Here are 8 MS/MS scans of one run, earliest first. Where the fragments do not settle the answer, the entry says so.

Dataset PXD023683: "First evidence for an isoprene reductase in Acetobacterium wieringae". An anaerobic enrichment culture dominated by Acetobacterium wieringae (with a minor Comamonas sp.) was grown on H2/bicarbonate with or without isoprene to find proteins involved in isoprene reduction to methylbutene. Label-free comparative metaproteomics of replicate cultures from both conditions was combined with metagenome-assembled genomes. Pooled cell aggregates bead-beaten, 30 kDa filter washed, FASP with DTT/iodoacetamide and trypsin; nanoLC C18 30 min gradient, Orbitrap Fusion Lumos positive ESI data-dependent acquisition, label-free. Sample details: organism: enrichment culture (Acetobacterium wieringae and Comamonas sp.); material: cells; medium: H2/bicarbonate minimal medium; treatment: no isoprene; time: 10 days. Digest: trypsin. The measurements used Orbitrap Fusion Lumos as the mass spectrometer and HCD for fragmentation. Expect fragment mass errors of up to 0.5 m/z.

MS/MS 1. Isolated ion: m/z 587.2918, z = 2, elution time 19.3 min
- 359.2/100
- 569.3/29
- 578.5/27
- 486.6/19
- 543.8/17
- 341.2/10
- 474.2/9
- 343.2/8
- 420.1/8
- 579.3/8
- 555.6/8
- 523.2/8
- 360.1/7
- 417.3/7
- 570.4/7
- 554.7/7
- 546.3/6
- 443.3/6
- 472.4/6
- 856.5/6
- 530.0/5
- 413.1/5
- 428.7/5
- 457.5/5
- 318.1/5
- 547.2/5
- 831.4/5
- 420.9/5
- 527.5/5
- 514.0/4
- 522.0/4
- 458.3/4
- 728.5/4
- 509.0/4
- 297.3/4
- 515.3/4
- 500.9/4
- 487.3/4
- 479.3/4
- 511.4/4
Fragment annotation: b(3) = 318.1, y(3) = 343.2, y(4) = 472.4, y(8)++ = 486.6, y(9)++ = 543.8, precursor-H2O++ = 578.5, precursor-NH3++ = 579.3, y(6) = 728.5, b(7) = 831.4, y(7) = 856.5
First choice: SN(+0.98)DQKQEPVK
Estimated probability: 0.98
Elemental formula: C48H80N14O20
Error: +1.5 ppm
Explained intensity: 27%
Observed mass: 1172.569 Da

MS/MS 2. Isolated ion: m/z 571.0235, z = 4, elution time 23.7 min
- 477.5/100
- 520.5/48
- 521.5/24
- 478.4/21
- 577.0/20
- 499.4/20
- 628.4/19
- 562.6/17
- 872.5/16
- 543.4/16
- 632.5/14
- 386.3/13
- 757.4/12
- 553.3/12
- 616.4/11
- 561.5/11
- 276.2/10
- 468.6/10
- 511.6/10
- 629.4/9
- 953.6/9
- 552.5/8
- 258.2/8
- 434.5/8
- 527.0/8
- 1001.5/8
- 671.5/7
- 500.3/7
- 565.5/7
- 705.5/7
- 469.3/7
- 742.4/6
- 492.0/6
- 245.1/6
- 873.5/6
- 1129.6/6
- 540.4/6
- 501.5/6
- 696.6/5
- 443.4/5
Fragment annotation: y(2)-H2O = 258.2, y(2) = 276.2, b(4) = 386.3, y(7)++ = 434.5, y(8)++ = 492.0, b(5) = 499.4, b(5) iso1 = 500.3, y(9)++ = 520.5, b(10)++ = 565.5, y(10)++ = 577.0, y(5) = 616.4, b(6) = 628.4, b(6) iso1 = 629.4, y(12)++ = 705.5, b(7) = 757.4, b(8) = 872.5, b(8) iso1 = 873.5, b(9) = 1001.5, b(10) = 1129.6
First choice: RGTALEEDEQLGN(+0.98)NHPKDEK
Estimated probability: 0.60
Lower-ranked matches: RGTALEEDEQLGNN(+0.98)HPKDEK (confidence 0.40)
Observed mass: 2280.065 Da

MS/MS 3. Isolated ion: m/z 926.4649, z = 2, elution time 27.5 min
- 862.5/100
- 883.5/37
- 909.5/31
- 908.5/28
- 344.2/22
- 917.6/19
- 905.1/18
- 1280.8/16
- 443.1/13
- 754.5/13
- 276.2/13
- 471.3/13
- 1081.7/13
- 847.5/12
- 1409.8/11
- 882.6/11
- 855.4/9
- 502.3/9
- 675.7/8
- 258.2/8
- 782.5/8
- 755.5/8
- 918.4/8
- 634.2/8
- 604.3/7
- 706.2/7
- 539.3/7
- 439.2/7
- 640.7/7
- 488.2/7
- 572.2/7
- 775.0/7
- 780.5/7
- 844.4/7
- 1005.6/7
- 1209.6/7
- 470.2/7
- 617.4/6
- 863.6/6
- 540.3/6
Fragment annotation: y(2)-H2O = 258.2, y(2) = 276.2, b(3) = 344.2, b(4) = 443.1, y(4) = 502.3, b(5) = 572.2, y(5) = 617.4, y(6) = 754.5, y(6) iso1 = 755.5, y(15)++ = 847.5, y(7) = 882.6, precursor-H2O++ = 917.6, y(9) = 1081.7, y(10) = 1209.6, y(11) = 1280.8, y(12) = 1409.8
First choice: (+43.01)-DANVEAQAQKHDIIEK
Estimated probability: 0.90
Elemental formula: C77H126N24O29
Error: +1.6 ppm
Explained intensity: 35%
Observed mass: 1850.915 Da

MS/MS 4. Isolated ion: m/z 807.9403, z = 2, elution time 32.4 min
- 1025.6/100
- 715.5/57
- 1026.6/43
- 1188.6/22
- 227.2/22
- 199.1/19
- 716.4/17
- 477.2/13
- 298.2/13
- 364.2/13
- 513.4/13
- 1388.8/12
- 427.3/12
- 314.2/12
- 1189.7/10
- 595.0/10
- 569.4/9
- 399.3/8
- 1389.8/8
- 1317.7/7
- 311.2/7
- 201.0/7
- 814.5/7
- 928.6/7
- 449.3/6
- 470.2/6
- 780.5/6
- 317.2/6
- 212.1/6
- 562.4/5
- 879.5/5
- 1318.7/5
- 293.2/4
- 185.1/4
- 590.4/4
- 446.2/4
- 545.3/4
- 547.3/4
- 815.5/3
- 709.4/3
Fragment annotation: a(2) = 199.1, b(2) = 227.2, b(3) = 298.2, y(3) = 317.2, a(4) = 399.3, b(4) = 427.3, y(4) = 446.2, y(10)++ = 513.4, y(5) = 547.3, a(5) = 562.4, b(5) = 590.4, y(11)++ = 595.0, y(7) = 715.5, y(7) iso1 = 716.4, y(8) = 814.5, y(8) iso1 = 815.5, y(9) = 928.6, y(10) = 1025.6, y(10) iso1 = 1026.6, y(11) = 1188.6, y(11) iso1 = 1189.7, y(12) = 1317.7, y(12) iso1 = 1318.7, y(13) = 1388.8, y(13) iso1 = 1389.8
First choice: ILAEYPNVPATEAVK
Estimated probability: 0.99
Elemental formula: C74H119N17O23
Error: -0.3 ppm
Explained intensity: 80%
Observed mass: 1613.866 Da

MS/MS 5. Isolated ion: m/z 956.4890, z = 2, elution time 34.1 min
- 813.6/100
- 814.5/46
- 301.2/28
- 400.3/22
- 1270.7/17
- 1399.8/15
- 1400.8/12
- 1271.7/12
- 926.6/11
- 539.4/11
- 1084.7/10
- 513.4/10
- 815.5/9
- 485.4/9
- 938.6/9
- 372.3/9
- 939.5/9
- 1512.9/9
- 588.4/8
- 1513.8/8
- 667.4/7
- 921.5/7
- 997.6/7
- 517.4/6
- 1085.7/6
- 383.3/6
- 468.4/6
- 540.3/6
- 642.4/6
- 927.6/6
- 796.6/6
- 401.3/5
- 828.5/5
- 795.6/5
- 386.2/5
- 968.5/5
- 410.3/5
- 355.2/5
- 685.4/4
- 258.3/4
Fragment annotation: y(2)-NH3 = 258.3, b(3) = 301.2, a(4) = 372.3, b(4)-NH3 = 383.3, y(3)-H2O = 386.2, b(4) = 400.3, b(4) iso1 = 401.3, a(5) = 485.4, b(5) = 513.4, y(4) = 517.4, y(5) = 588.4, y(8)-H2O = 795.6, y(8)-NH3 = 796.6, y(8) = 813.6, y(8) iso1 = 814.5, b(8) = 828.5, y(9) = 926.6, y(9) iso1 = 927.6, b(10)-H2O = 968.5, y(10) = 997.6, y(11) = 1084.7, y(11) iso1 = 1085.7, y(13) = 1270.7, y(13) iso1 = 1271.7, y(14) = 1399.8, y(14) iso1 = 1400.8, y(15) = 1512.9, y(15) iso1 = 1513.8
First choice: N(+0.98)GQVIEGESAIPGAALEQK
Estimated probability: 0.95
Elemental formula: C81H134N22O31
Error: +2.6 ppm
Explained intensity: 83%
Observed mass: 1910.963 Da

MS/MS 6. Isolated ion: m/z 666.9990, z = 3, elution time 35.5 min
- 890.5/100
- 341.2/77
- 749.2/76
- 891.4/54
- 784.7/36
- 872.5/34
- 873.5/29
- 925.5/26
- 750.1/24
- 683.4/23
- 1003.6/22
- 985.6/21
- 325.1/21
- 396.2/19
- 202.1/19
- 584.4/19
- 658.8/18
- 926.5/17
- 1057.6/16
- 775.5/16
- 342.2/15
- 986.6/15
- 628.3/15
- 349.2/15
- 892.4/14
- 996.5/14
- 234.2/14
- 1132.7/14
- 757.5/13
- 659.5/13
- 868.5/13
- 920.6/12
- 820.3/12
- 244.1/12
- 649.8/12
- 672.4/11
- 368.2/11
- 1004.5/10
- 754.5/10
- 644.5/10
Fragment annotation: y(2) = 244.1, y(3) = 341.2, y(6) = 584.4, b(5) = 628.3, b(12)++ = 658.8, y(7) = 683.4, y(8) = 754.5, b(6) = 775.5, y(9) = 868.5, b(7)-H2O = 872.5, b(7) = 890.5, b(7) iso1 = 891.4, y(10) = 925.5, y(10) iso1 = 926.5, y(11) = 996.5, b(8) = 1003.6, b(8) iso1 = 1004.5
First choice: (+43.01)-RLEEGFDIAGNAVDGAPPK
Estimated probability: 0.85
Elemental formula: C86H135N25O30
Error: -2.7 ppm
Explained intensity: 52%
Observed mass: 1997.975 Da

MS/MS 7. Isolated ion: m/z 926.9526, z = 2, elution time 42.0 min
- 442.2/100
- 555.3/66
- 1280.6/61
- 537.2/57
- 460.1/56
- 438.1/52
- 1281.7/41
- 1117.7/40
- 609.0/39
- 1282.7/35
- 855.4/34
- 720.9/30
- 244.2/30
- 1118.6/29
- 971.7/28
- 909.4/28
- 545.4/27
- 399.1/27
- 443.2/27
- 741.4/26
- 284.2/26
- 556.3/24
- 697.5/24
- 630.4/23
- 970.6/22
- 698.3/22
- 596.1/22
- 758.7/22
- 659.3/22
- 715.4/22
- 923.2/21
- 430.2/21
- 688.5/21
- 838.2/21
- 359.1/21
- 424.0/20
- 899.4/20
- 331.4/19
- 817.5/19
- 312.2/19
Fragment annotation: y(3) = 331.4, b(3) = 359.1, y(4) = 430.2, b(4)-H2O = 442.2, b(4)-H2O iso1 = 443.2, b(4) = 460.1, y(5) = 545.4, b(5)-H2O = 555.3, b(5)-H2O iso1 = 556.3, y(12)-H2O++ = 688.5, y(12)++ = 697.5, y(7) = 741.4, y(8) = 855.4, y(9) = 970.6, y(10) = 1117.7, y(10) iso1 = 1118.6, y(11) = 1280.6, y(11) iso1 = 1281.7
First choice: (+43.01)-DAETIYFDNPVDVALK
Estimated probability: 0.70
Observed mass: 1851.891 Da

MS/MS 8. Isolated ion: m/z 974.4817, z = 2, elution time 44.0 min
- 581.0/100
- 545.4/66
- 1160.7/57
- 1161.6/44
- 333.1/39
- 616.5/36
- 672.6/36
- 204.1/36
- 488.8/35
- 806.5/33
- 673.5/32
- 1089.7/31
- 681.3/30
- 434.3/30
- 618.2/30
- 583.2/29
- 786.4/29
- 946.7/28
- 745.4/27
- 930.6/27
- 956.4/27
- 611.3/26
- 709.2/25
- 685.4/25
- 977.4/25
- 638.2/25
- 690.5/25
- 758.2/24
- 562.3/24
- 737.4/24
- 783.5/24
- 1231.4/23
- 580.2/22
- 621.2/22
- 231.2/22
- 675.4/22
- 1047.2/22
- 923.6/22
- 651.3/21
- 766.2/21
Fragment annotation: y(2) = 204.1, y(3) = 333.1, y(4) = 434.3, b(6) = 611.3, y(7) = 675.4, y(10) = 930.6, b(10) = 1089.7, b(11) = 1160.7, b(11) iso1 = 1161.6
First choice: IAPDLTDYEAALAAVTEAN
Estimated probability: 0.90
Elemental formula: C85H134N20O32
Error: +0.8 ppm
Explained intensity: 25%
Observed mass: 1946.949 Da